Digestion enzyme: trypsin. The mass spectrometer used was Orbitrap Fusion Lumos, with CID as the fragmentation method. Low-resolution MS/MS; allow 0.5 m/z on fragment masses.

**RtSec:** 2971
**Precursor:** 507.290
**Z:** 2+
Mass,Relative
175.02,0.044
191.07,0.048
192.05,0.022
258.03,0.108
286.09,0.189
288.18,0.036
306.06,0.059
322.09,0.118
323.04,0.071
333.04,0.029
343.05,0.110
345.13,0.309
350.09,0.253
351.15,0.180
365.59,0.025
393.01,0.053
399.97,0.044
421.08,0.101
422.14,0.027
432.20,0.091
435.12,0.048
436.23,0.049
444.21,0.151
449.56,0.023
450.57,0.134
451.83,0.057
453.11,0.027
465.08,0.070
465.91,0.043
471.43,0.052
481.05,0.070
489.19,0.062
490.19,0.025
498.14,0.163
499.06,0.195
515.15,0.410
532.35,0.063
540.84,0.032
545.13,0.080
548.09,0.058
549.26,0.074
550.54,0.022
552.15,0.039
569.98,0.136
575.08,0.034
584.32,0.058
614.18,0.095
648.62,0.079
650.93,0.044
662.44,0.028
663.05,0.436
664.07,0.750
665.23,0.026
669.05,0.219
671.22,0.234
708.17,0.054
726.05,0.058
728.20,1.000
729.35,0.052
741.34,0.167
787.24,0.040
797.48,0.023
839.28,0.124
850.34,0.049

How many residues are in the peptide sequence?
11 residues in total.

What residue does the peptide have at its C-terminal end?
Arginine (R).

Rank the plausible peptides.
DGIGGVAVGIR
Assignment confidence: 99%
Also possible: -

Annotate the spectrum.
175.02: y1+ +R, 288.18: y2+ +I, 345.13: y3+ +G, 444.21: y4+ +V, 515.15: y5+ +A, 614.18: y6+ +V, 671.22: y7+ +G, 728.20: y8+ +G, 421.08: y9++ +I, 286.09: b3+ +DGI, 343.05: b4+ +G, 399.97: b5+ +G, 499.06: b6+ +V, 569.98: b7+ +A, 669.05: b8+ +V, 839.28: b10+ +GI, 481.05: b6-H2O+, 552.15: b7-H2O+, 708.17: b9-H2O+, 258.03: a3+ or y5++, 729.35: y8+ M+1

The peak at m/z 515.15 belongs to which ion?
The ion y5+ gives the peak at m/z 515.15; it corresponds to the last 5 residues (AVGIR), charge 1+.

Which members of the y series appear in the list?
y1, y2, y3, y4, y5, y6, y7, y8 and y9.

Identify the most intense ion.
m/z 728.20 is due to y8+, that is, the last 8 residues (GGVAVGIR), charge 1+.